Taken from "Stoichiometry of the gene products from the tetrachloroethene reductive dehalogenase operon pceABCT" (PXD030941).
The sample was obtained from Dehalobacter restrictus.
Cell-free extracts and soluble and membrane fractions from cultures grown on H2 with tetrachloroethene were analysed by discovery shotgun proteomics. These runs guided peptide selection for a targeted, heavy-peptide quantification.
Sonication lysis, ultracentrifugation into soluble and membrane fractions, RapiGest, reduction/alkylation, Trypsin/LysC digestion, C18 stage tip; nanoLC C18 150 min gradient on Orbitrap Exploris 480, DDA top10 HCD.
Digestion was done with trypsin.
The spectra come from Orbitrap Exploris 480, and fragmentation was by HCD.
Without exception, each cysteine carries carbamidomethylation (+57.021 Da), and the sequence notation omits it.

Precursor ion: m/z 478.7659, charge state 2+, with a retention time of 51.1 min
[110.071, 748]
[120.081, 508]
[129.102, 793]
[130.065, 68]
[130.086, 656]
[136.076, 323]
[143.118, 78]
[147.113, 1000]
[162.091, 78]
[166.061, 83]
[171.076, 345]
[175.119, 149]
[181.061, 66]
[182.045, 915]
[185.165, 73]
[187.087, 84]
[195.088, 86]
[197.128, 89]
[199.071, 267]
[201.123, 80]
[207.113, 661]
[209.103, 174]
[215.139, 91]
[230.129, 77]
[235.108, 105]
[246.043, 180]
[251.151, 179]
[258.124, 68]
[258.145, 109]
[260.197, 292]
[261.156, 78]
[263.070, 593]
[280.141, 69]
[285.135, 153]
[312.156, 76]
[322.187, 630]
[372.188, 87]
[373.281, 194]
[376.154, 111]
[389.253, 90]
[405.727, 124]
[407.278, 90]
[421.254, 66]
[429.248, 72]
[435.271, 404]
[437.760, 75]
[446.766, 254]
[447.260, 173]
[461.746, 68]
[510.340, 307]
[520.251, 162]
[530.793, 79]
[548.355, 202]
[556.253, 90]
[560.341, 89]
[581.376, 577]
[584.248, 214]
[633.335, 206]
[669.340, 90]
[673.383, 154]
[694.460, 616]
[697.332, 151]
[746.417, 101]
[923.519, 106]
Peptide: DM(+15.99)LAHLLK
Match confidence: confident, 99%
Not ruled out: nothing close
Modified residues: oxidation on M2
Elemental formula: C42H73N11O12S
Precursor error: +1.2 ppm
Bond coverage: 7 of 7
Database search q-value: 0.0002
Protein match: Glyceraldehyde-3-phosphate dehydrogenase (gap, A0A857DIQ6)
Species: Dehalobacter restrictus
Neutral mass: 955.517 Da
Fragment ions:
ion	m/z
immonium H	110.071
y1-H2O	129.102
y1-NH3	130.086
y1	147.113
b2-CH4SO	199.071
y2	260.197
b2	263.070
b3-CH4SO	312.156
int. LAH	322.187
y3	373.281
b3	376.154
y7-CH4SO^2	389.253
y7^2	421.254
int. LAHL	435.271
precursor-CH4SO^2	446.766
y4	510.340
b5-CH4SO	520.251
a5	556.253
y5	581.376
b5	584.248
b6-CH4SO	633.335
a6	669.340
y6	694.460
b6	697.332
b7-CH4SO	746.417